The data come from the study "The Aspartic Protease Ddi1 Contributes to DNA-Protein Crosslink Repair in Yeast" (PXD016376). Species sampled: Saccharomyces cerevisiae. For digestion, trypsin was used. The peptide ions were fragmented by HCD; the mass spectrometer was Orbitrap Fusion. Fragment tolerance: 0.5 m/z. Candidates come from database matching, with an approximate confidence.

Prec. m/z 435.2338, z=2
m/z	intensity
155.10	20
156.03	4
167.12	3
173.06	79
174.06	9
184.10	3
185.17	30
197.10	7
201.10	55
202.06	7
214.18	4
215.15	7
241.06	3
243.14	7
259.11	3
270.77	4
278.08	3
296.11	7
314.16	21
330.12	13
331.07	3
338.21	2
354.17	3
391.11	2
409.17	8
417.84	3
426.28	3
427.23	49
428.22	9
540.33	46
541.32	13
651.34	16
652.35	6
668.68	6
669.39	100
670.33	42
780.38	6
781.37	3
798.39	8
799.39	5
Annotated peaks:
* 167.12 = y1-H2O
* 173.06 = a2
* 184.10 = b2-NH3
* 185.17 = y1
* 201.10 = b2
* 270.77 = y4++
* 296.11 = y2-H2O
* 314.16 = y2
* 330.12 = b3
* 409.17 = y3-H2O
* 427.23 = y3
* 428.22 = y3 isotope
* 540.33 = y4
* 541.32 = y4 isotope
* 651.34 = y5-H2O
* 669.39 = y5
* 670.33 = y5 isotope
* 780.38 = y6-H2O
* 798.39 = y6
* 799.39 = y6 isotope
Peptide candidates:
* AEEILER(+10) 99%
Modified residues: a heavy SILAC label on R7; Chemical formula: C30[13C]6H62N6[15N]4O14; Theoretical neutral mass: 868.4530 Da; Precursor error: +0.1 ppm; Explained intensity: 83%; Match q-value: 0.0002; Observed mass: 868.453 Da; Order taken from the database: none